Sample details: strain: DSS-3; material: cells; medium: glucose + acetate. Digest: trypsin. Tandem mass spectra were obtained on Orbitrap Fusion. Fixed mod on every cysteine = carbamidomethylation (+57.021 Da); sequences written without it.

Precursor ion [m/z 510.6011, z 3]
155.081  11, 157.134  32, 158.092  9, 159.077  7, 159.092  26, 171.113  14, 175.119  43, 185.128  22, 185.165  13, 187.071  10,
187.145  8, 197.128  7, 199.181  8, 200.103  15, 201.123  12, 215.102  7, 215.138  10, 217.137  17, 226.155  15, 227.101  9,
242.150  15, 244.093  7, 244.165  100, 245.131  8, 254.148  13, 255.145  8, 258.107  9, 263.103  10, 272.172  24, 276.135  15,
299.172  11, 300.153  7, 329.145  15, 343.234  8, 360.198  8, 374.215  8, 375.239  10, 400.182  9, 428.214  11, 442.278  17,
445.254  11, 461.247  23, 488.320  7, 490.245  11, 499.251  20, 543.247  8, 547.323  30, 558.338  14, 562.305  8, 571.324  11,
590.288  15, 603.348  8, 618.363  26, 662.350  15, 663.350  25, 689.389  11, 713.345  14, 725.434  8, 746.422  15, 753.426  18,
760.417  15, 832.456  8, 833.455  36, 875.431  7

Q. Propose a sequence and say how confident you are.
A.
#1 VAQEAVDAGAAGFVPK, probability 0.99

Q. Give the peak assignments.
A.
244.17: y2
343.23: y3
547.32: y5
618.36: y6
746.42: y8
171.11: b2
299.17: b3
428.21: b4
499.25: b5
713.35: b7
226.16: y2-H2O
200.10: int AGA
244.09: int DAG
276.14: int AGF
300.15: int EAV
329.15: int AQE
400.18: int AQEA

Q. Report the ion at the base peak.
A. mz=244.165; ion=y2; description=the last 2 residues (PK), charge 1+

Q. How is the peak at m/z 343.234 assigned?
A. m/z 343.234 is labelled y3, which refers to the last 3 residues (VPK), charge 1+.

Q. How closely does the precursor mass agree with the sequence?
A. Calculated m/z 510.6035 implies an error of -4.6 ppm.

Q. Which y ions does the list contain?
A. y2, y3, y5, y6 and y8.